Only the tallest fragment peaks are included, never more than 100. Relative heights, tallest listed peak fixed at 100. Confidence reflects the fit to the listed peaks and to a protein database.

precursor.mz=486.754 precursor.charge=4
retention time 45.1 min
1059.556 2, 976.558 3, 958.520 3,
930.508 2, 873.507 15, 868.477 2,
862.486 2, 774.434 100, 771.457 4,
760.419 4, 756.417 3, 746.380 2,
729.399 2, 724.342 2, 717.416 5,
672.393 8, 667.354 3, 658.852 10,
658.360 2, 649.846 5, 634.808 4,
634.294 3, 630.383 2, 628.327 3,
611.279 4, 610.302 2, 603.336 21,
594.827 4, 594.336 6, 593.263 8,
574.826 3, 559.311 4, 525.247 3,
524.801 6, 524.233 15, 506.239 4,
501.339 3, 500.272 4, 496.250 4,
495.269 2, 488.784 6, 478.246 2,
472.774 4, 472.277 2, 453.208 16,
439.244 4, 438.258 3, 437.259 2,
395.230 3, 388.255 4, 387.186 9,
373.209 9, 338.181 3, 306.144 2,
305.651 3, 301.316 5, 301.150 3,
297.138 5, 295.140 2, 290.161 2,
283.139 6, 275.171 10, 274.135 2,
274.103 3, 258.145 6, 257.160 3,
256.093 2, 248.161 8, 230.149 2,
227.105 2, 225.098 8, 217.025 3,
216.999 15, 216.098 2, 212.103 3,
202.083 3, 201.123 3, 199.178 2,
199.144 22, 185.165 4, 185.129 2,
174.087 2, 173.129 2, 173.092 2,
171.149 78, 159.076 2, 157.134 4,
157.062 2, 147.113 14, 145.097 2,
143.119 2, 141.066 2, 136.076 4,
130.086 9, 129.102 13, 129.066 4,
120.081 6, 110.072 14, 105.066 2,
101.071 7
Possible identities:
* HSLDASQGTATGPRGIFTK - confident
PTMs: none
Molecular formula: C83H134N26O28
Share of listed intensity explained: 30%
Bond coverage: 11 of 18
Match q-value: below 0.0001
Source protein: Pyruvate dehydrogenase protein X component, mitochondrial (Pdhx, Q8BKZ9)
Protein positions: 195-213
Neutral mass: 1942.987 Da
Order not fixed by the main ion series: H1-S2, A5-S6, T9-A10, G12-I16
Explained peaks: 147.113 -> y1, 248.161 -> y2, 395.230 -> y3, 438.258 -> y8^2, 976.558 -> y9, 488.784 -> y9^2, 574.826 -> y11^2, 603.336 -> y12^2, 225.098 -> b2, 338.181 -> b3, 453.208 -> b4, 227.105 -> b4^2, 611.279 -> b6, 306.144 -> b6^2, 129.102 -> y1-H2O, 130.086 -> y1-NH3, 230.149 -> y2-H2O, 594.336 -> y12-H2O^2, 594.827 -> y12-NH3^2, 658.360 -> y13-H2O^2, 658.852 -> y13-NH3^2, 506.239 -> b5-H2O, 593.263 -> b6-H2O, 297.138 -> b6-H2O^2, 256.093 -> internal DAS-H2O, 274.103 -> internal DAS, 387.186 -> internal SLDA, 101.071 -> Imm-Q, 110.072 -> Imm-H, 120.081 -> Imm-F
Likely also present: VVGSELIQK (2+), giving 199.144 -> b2, 275.171 -> y2, 388.255 -> y3, 501.339 -> y4, 630.383 -> y5, 717.416 -> y6, 774.434 -> y7, 873.507 -> y8

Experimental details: Origin (species): Mus musculus. Sample details: strain: C57BL/10J; extract: SDS lysate, MED FASP LysC and trypsin digest. enzyme=trypsin. Fragment spectra were generated by HCD and measured on Q Exactive HF.